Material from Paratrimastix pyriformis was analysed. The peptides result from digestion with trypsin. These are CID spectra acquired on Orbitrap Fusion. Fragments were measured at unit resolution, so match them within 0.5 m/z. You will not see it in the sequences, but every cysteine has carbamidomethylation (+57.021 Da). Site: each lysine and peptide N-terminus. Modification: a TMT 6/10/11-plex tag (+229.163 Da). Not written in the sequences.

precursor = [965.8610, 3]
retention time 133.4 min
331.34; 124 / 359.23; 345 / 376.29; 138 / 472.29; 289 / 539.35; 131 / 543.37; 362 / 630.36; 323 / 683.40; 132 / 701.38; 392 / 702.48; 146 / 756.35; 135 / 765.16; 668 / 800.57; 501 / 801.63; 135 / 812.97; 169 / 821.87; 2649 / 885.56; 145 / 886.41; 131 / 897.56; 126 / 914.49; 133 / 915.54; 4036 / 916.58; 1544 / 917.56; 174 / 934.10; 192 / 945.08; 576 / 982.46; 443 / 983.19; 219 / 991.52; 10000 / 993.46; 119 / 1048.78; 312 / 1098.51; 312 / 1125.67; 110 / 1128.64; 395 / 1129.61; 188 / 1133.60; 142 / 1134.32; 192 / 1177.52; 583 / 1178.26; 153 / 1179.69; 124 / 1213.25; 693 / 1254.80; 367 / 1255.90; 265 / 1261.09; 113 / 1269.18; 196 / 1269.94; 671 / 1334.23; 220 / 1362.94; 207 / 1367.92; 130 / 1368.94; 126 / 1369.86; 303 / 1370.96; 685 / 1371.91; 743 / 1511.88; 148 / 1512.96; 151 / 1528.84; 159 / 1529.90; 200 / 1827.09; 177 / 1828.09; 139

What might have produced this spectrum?
ELASAVDPIEIPFRPGNSSFYK (almost certain)

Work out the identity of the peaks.
991.52 → y15^2
915.54 → b7
821.87 → y12^2
916.58 → b7 M+1
765.16 → y11^2
800.57 → b6
1128.64 → y8
701.38 → b5
1254.80 → b10
543.37 → b3
359.23 → b1
630.36 → b4
1048.78 → y16^2
472.29 → b2
1255.90 → b10 M+1
1129.61 → y8 M+1
1528.84 → y11
702.48 → b5 M+1
801.63 → b6 M+1
1125.67 → b9

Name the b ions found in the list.
b1, b2, b3, b4, b5, b6, b7, b9 and b10.

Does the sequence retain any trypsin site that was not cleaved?
No missed sites.